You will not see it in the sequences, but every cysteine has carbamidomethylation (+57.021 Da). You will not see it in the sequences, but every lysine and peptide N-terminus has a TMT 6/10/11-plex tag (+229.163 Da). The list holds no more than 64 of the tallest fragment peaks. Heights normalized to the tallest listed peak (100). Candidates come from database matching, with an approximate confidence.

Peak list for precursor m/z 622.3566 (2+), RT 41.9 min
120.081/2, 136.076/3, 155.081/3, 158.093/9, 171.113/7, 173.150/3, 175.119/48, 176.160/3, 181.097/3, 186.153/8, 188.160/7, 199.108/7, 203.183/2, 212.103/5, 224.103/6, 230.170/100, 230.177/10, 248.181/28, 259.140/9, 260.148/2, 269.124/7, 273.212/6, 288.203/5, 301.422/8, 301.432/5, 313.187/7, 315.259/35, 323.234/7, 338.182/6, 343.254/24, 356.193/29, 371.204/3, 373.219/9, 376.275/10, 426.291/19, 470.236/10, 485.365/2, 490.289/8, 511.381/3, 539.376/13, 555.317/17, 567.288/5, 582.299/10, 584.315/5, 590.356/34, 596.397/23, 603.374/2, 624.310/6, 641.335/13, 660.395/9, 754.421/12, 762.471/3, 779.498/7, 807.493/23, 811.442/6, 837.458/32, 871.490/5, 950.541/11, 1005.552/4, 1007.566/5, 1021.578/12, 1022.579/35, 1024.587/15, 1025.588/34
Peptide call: LM[Oxidation]LGPNPTR [99%]
Modifications: oxidation on M2; Share of listed intensity explained: 62%; Cleavages seen: 6 of 8; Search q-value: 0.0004; Protein match: RIKEN cDNA 2410002F23 gene (2410002F23Rik, Q3TE80); Protein positions: 208-216
Peaks accounted for: 230.170 = cleaved tag | 175.119 = y1 | 315.259 = a1 | 590.356 = p-CH4SO 2+ | 837.458 = y8-CH4SO | 356.193 = y3-NH3 | 343.254 = b1 | 807.493 = b6-CH4SO | 596.397 = b4-CH4SO | 426.291 = b2-CH4SO | 641.335 = y6 | 539.376 = b3-CH4SO | 754.421 = y7 | 950.541 = b7-H2O | 470.236 = y4-NH3 | 660.395 = b4 | 158.093 = y1-NH3 | 373.219 = y3 | 259.140 = y2-NH3 | 490.289 = b2 | 269.124 = internal GPN | 624.310 = y6-NH3 | 584.315 = y5 | 871.490 = b6 | 567.288 = y5-NH3 | 603.374 = b3

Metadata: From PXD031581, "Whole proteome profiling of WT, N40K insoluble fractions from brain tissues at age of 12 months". The biological source of the sample is Mus musculus. Insoluble proteome of hippocampus from 12-month-old wild-type and N40K transgenic mice (splicing-related Alzheimer's disease model) was profiled to find protein changes in insoluble fractions. Samples were TMT-multiplexed and fractionated by basic pH reverse-phase chromatography before LC-MS/MS. Recorded for this sample: run type: fraction series; material: hippocampus; time: 12 months of age; extract: RIPA-insoluble fraction (8 M urea, 2% SDS); tmt mix: wild type and N40K transgenic; fraction: 29. The digest was prepared with trypsin. Spectra were acquired by HCD fragmentation; the instrument was Q Exactive HF.